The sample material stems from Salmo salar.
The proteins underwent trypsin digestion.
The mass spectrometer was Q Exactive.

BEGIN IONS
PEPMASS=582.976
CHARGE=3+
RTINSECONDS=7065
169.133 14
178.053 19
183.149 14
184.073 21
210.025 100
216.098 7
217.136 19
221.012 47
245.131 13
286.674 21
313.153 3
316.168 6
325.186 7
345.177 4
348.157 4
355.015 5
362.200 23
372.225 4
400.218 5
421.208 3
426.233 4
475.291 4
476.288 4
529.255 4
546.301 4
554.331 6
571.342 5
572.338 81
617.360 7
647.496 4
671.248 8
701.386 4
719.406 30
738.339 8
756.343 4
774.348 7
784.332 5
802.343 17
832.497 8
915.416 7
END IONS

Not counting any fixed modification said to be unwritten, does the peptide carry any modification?
Reportable modification: yes; oxidation on M3.

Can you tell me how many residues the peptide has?
15 residues long.

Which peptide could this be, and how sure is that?
ISM[Oxidation]FSGYLLFPINTK (prob. 0.99)

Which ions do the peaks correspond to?
572.338 (y5) | 719.406 (y6) | 362.200 (y3) | 286.674 (y5++) | 802.343 (b7) | 832.497 (y7) | 738.339 (b7-CH4SO) | 325.186 (internal PIN) | 774.348 (a7) | 915.416 (b8) | 554.331 (y5-H2O) | 784.332 (b7-H2O) | 701.386 (y6-H2O) | 426.233 (internal PINT) | 546.301 (y9-NH3++) | 475.291 (y4) | 345.177 (y3-NH3) | 348.157 (b3) | 421.208 (internal SGYL)

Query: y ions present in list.
y3, y4, y5, y6 and y7.

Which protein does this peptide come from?
Cerebellin-2 (LOC123727253, A0ABM3CYA5), residues 215 to 229.

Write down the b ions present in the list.
b3, b7 and b8.

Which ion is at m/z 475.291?
That's y4 at m/z 475.291, in other words the last 4 residues (INTK), charge 1+.